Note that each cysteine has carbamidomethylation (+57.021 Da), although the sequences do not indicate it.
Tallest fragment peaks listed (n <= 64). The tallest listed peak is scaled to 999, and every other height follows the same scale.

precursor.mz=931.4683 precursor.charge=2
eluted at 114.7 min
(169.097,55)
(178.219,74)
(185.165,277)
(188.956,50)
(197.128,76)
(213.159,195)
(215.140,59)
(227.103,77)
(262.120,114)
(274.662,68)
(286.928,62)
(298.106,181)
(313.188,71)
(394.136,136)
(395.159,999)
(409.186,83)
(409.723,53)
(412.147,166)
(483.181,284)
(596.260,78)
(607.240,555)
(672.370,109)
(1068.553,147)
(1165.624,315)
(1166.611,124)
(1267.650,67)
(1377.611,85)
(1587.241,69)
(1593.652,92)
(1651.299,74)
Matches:
  [+27.9949]-DGPNALTPPPTTPEWIK, probability 40%
Matched peaks: 672.370 y(5), 1068.553 y(9), 1165.624 y(10), 298.106 b(3), 412.147 b(4), 483.181 b(5), 596.260 b(6), 394.136 b(4)-H2O

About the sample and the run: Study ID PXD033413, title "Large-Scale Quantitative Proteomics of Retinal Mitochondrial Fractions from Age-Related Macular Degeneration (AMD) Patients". The sample was obtained from Homo sapiens. Sample details: material: retinal pigment epithelium, organelle-enriched fraction; clinical group: early AMD (Minnesota Grading System stage 2). The proteins were cleaved with trypsin. Source instrument: Orbitrap Fusion Lumos.